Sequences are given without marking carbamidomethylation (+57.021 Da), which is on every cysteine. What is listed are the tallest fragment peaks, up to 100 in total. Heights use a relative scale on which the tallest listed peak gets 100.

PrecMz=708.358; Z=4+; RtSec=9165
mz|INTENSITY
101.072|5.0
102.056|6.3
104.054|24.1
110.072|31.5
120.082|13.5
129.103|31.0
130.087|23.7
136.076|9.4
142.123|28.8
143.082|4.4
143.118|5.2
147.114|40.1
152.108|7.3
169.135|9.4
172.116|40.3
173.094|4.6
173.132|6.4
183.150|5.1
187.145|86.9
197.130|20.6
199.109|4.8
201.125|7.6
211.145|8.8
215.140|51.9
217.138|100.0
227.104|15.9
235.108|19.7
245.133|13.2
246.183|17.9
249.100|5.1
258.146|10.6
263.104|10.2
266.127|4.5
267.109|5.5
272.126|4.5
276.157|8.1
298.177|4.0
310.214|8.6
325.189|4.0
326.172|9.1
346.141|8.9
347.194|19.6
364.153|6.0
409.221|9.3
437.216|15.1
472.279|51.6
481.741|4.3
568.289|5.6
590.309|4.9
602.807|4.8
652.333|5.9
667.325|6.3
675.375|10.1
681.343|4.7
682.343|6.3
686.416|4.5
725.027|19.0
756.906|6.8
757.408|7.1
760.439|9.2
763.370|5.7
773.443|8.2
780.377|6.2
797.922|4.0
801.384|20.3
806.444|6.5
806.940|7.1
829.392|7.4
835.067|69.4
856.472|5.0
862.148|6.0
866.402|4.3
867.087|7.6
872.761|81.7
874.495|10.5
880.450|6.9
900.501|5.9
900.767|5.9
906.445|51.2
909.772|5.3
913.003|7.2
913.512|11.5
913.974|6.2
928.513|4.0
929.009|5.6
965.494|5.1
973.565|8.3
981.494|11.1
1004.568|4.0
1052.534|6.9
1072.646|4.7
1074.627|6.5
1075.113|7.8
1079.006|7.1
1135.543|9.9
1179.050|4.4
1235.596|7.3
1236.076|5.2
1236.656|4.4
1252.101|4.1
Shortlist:
1. ITITN[Deamidated]DQNRLTPEEIERMVNDAEK (prob. 45%)
2. ITITNDQN[Deamidated]RLTPEEIERMVNDAEK (prob. 35%)
3. ITITNDQ[Deamidated]NRLTPEEIERMVNDAEK (prob. 15%)
Localization is not certain.
Protein match: Endoplasmic reticulum chaperone BiP (HSPA5, P11021)
Position in protein: 524-547
Ion assignments for the first candidate:
imm Q	101.072
imm E	102.056
imm M	104.054
y1-H2O	129.103
y1-NH3	130.087
y1	147.114
a2	187.145
b2-H2O	197.130
internal TP	199.109
b2	215.140
internal PE	227.104
y2-H2O	258.146
y2	276.157
b3-H2O	310.214
y3	347.194
y8++	481.741
y10++	602.807
y11++	667.325
y13++	780.377
y20+++	801.384
y21+++	835.067
y22+++	872.761
y23+++	906.445
y16++	965.494
y19-NH3++	1135.543
y21++	1252.101

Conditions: The biological material was derived from Homo sapiens. Sample details: method: Q Exactive, LC-MS/MS. The protein sample was treated with trypsin for digestion. Tandem mass spectra were obtained by HCD.